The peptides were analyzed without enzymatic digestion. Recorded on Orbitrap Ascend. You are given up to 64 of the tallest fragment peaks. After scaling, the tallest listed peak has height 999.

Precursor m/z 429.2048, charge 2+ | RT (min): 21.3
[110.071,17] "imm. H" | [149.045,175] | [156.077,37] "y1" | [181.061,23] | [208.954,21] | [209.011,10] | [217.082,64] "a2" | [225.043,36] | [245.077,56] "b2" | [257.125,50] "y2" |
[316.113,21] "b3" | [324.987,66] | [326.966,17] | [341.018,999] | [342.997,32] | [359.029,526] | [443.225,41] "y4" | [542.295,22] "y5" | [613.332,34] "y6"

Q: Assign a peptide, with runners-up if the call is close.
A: DEAVSVTH
Posterior probability: 0.99
Competing matches: n/a

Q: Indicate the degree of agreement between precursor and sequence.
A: The error is +2.8 ppm, given a calculated m/z of 429.2036.